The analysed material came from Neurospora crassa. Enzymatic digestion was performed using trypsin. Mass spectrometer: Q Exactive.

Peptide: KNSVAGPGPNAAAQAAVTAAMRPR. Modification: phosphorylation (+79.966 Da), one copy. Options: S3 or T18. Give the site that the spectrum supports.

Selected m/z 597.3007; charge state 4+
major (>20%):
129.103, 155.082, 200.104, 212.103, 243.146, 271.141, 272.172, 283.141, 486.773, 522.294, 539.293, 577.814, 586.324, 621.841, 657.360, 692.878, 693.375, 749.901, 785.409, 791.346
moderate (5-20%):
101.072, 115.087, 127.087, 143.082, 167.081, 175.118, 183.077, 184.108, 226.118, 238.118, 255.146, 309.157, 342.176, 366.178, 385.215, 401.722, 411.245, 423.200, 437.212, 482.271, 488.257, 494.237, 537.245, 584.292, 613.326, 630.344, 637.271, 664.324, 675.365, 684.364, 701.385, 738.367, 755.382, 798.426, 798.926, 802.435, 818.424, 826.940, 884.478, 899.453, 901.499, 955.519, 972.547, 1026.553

The fragment evidence, y10²⁺ at 522.294, y12²⁺ at 621.841 and y13²⁺ at 657.360, agrees with S3 but not with T18. The modified site is S3, giving KNS(+79.97)VAGPGPNAAAQAAVTAAMRPR.

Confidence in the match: confident, 99%
Annotation: 101.072 -> imm. Q | 115.087 -> AA-CO internal | 127.087 -> GP-CO internal | 143.082 -> AA internal | 155.082 -> GP internal | 175.118 -> y1 | 184.108 -> PN-CO internal | 200.104 -> AQ internal | 212.103 -> PN internal | 226.118 -> b2-NH3 | 243.146 -> b2 | 255.146 -> y2-NH3 | 271.141 -> AAQ internal | 272.172 -> y2 | 283.141 -> PNA internal | 309.157 -> GPGP internal | 342.176 -> AAAQ internal | 366.178 -> PGPN internal | 401.722 -> y7²⁺ | 411.245 -> y3-NH3 | 437.212 -> PGPNA internal | 482.271 -> b5-H3PO4 | 486.773 -> y9²⁺ | 488.257 -> b11-H3PO4²⁺ | 522.294 -> y10²⁺ | 537.245 -> b11²⁺ | 539.293 -> b6-H3PO4 | 577.814 -> y11-NH3²⁺ | 586.324 -> y11²⁺ | 613.326 -> y5-NH3 | 621.841 -> y12²⁺ | 630.344 -> y5 | 637.271 -> b6 | 657.360 -> y13²⁺ | 684.364 -> y6-NH3 | 692.878 -> y14²⁺ | 693.375 -> b8-H3PO4 | 701.385 -> y6 | 749.901 -> y15²⁺ | 785.409 -> y7-NH3 | 791.346 -> b8 | 798.426 -> y16²⁺ | 798.926 -> y16²⁺ 13C | 802.435 -> y7 | 818.424 -> y17-NH3²⁺ | 826.940 -> y17²⁺ | 884.478 -> y8-NH3 | 901.499 -> y8 | 955.519 -> y9-NH3 | 972.547 -> y9 | 1026.553 -> y10-NH3